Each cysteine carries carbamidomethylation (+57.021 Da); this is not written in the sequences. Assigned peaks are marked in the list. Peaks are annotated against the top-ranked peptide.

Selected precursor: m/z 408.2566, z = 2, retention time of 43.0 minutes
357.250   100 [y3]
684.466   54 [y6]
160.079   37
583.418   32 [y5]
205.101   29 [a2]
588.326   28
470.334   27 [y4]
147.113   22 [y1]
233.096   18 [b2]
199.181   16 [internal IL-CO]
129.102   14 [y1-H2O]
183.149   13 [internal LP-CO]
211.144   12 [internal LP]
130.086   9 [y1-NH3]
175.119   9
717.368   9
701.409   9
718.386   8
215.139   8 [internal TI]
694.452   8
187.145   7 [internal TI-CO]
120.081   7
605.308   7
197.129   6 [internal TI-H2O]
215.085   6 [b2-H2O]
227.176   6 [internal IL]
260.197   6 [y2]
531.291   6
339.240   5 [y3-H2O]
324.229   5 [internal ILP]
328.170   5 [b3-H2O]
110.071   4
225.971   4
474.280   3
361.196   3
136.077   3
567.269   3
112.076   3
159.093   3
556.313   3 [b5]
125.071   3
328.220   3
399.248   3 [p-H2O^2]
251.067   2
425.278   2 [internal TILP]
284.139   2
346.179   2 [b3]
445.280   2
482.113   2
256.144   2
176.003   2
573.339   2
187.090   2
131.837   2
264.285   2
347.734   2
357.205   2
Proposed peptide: MTILPLK
Posterior probability: 95%
Runners-up: n/a
Modifications: none | Chemical formula: C38H70N8O9S | Theoretical neutral mass: 814.4986 Da | Backbone bonds with an ion: 6 of 6 | Precursor neutral mass: 814.499 Da | Stretches of unproven order: none

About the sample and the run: Source species: Scophthalmus maximus. The sample: material: liver lipid droplets; time: 48 hours post-injection; treatment: PBS injection (control). Enzyme used for proteolysis: trypsin. Instrument and fragmentation method: Q Exactive HF, HCD.